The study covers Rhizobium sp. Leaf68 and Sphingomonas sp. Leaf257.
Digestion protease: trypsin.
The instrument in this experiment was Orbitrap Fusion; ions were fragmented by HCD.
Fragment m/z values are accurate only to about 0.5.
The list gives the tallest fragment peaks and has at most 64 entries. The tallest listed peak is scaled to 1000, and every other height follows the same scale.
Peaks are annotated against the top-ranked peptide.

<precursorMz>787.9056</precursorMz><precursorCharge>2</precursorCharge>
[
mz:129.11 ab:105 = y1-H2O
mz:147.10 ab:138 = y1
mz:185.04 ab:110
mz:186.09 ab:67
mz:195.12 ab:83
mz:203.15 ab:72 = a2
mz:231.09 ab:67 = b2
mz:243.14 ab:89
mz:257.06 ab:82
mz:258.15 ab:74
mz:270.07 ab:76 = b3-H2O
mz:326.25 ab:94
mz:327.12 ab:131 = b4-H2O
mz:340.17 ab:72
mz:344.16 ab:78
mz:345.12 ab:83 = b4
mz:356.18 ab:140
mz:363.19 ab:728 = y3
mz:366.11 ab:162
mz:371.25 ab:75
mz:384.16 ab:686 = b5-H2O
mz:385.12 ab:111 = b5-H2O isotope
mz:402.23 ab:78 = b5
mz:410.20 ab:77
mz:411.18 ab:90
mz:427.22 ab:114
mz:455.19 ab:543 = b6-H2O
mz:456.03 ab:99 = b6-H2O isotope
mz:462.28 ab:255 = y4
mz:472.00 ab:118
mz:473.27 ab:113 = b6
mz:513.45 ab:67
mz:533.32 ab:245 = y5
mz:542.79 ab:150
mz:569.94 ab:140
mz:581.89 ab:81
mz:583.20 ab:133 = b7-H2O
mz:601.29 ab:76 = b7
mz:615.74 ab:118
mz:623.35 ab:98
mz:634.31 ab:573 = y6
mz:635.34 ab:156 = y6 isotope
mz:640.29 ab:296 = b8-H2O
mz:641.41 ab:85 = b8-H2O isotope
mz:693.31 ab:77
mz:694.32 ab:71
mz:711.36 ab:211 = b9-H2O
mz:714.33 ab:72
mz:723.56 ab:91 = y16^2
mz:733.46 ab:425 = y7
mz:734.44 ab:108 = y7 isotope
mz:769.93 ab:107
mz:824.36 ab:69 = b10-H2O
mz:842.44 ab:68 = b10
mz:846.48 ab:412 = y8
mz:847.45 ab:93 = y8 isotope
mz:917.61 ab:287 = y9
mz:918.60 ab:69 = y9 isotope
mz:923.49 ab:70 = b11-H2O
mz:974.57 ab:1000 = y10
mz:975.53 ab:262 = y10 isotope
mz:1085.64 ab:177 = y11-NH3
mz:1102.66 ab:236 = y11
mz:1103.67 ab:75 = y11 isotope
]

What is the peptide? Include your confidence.
ETGGGAQGALVTAVSEK
Assignment confidence: 99%

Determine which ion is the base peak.
m/z: 974.57 | Ion: y10 | Description: the last 10 residues (GALVTAVSEK), charge 1+

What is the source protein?
alcohol dehydrogenase (adhP, A0A7Y7QWJ9, Sphingomonas sanguinis), residues 232 to 248 (shared; other genes: 1).